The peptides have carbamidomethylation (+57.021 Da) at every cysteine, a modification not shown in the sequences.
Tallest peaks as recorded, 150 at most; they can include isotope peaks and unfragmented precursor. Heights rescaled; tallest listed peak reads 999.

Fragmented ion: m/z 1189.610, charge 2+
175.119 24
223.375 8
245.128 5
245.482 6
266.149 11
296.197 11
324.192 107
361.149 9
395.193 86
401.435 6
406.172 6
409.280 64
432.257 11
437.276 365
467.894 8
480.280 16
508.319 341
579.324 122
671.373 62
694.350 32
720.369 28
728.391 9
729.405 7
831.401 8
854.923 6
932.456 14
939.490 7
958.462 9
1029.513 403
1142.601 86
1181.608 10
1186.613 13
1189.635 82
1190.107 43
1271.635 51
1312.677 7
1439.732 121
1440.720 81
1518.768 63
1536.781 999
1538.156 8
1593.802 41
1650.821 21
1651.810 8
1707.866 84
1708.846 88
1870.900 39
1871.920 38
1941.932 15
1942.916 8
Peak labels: y1 +R (175.119) | y4 +GSL (432.257) | y5 +F (579.324) | y6 +D (694.350) | y7 +H (831.401) | y8 +T (932.456) | y9 +P (1029.513) | y10 +I (1142.601) | y11 +E (1271.635) | y13 +PA (1439.732) | y13++ (720.369) | y14 +P (1536.781) | y15 +N (1650.821) | y17 +YG (1870.900) | y18 +A (1941.932) | b3 +[-17.0265]-QIV (324.192) | b4 +L (437.276) | b5 +A (508.319) | b6 +Y (671.373) | b7 +G (728.391) | b9 +NP (939.490) | y14-H2O (1518.768) | a3 (296.197) | a4 (409.280) | int PPA (266.149) | int PPAE (395.193) | int AYGN (406.172) | y15 M+1 (1651.810)
Interpretation: [-17.0265]-QIVLAYGNPPAEIPTHDFGSLR, probability 99%
Modifications: cyclisation to pyroglutamate on the N-terminus | Calculated monoisotopic mass: 2377.2066 Da | Matched intensity: 84% | Bond coverage: 16 of 21 | Source protein: Uncharacterized protein (NVIE_013950, A0A060HK17) | Neutral mass: 2377.205 Da | Order not fixed by the main ion series: Q1-V3, P10-A11, G19-L21

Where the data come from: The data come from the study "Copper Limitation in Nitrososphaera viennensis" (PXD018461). This one is from Nitrososphaera viennensis EN76. Conditions of this sample: strain: EN76; material: cells; treatment: copper limitation (TETA chelator); time: 13 days; extract: TRIzol protein extract. The protease used was trypsin. Mass spectrometer used: Q Exactive Plus. The software merged each recognised isotope cluster into one peak at charge 1.